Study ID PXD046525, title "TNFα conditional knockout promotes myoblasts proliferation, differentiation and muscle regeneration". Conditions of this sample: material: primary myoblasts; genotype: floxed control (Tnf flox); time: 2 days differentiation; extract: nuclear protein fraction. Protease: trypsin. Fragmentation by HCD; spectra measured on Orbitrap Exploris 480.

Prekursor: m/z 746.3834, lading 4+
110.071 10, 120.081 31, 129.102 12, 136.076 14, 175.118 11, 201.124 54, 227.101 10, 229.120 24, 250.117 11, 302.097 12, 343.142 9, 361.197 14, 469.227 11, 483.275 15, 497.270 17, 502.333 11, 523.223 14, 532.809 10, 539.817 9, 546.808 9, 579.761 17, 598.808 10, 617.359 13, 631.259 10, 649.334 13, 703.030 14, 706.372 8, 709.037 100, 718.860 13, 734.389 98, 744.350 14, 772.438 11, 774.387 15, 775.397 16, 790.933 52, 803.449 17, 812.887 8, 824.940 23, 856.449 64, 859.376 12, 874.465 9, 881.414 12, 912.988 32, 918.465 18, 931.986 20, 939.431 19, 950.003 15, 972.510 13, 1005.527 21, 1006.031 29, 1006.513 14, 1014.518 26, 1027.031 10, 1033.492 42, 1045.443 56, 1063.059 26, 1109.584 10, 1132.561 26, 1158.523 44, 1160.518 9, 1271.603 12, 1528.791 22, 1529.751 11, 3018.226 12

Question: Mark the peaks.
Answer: 175.118 -> y1 +R, 772.438 -> y6, 972.510 -> y8 +EA, 1109.584 -> y9 +H, 598.808 -> y10^2+ +S, 649.334 -> y11^2+ +T, 734.389 -> y13^2+ +GL, 790.933 -> y14^2+ +L, 856.449 -> y15^2+ +M, 912.988 -> y16^2+ +I, 1027.031 -> y18^2+ +DL, 631.259 -> b5, 744.350 -> b6 +L, 859.376 -> b7 +D, 1045.443 -> b9 +AD, 523.223 -> b9^2+, 1158.523 -> b10 +L, 579.761 -> b10^2+, 1271.603 -> b11 +I, 201.124 -> internal SL, 302.097 -> internal DAD, 110.071 -> Imm-H, 120.081 -> Imm-F, 136.076 -> Imm-Y

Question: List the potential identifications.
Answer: HC[Carbamidomethyl]LYGLDADLIMLGLTSHEAHFSLLR (99%)
Further peaks fit a co-eluting peptide: IPEELKPWLVDDWDLITR, charge 3, m/z 746.73; its peaks: 469.227 -> b4, 502.333 -> y4, 617.359 -> y5, 918.465 -> y7, 1033.492 -> y8, 1132.561 -> y9